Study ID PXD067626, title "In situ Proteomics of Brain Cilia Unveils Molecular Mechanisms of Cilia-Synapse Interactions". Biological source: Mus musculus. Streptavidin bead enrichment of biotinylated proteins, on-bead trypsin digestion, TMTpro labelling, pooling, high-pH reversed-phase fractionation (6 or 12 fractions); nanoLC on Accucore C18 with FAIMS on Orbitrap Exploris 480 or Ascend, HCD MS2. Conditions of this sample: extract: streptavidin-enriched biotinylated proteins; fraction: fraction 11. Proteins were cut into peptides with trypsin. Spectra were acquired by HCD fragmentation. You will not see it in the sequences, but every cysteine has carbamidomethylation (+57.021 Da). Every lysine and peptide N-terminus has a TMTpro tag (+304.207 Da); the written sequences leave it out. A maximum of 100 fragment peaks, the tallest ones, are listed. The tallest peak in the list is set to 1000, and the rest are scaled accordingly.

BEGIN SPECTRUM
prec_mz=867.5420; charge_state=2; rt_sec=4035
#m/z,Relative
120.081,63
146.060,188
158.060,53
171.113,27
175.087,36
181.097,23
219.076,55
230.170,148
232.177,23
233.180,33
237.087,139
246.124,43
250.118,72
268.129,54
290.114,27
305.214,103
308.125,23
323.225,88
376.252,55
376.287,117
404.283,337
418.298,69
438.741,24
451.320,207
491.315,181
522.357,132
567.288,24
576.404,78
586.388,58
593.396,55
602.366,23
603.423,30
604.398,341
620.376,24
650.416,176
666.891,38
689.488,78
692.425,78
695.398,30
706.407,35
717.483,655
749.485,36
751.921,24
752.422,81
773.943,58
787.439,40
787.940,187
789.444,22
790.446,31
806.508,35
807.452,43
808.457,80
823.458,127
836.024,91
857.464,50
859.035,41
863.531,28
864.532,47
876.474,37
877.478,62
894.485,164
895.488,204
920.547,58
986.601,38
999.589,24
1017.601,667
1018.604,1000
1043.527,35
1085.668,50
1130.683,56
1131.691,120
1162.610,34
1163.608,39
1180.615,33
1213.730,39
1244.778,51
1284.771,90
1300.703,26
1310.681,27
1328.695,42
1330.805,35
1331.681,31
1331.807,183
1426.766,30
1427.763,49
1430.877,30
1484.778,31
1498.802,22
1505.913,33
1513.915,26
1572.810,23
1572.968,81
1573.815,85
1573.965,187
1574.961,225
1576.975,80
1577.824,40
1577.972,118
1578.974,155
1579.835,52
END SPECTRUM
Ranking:
* VSLLPGGGVGAAK, almost certain
Modified residues: only the fixed ones
Molecular formula: C66[13C]14H138N16[15N]4O21
Mass error: -0.1 ppm
Share of listed intensity explained: 37%
Backbone bonds with an ion: 12 of 12
Source protein: Rho guanine nucleotide exchange factor 11 (Arhgef11, Q68FM7)
Residues: 1352-1364
Observed mass: 1733.069 Da
Stretches of unproven order: none
Assigned peaks: 305.21 whole tag, 376.29 a1, 404.28 b1, 451.32 y1, 491.32 b2, 522.36 y2, 576.40 a3, 586.39 b3-H2O, 593.40 y3, 604.40 b3, 650.42 y4, 689.49 a4, 717.48 b4, 749.49 y5, 806.51 y6, 859.04 precursor-NH3++, 863.53 y7, 920.55 y8, 1017.60 y9, 1130.68 y10, 1330.81 y12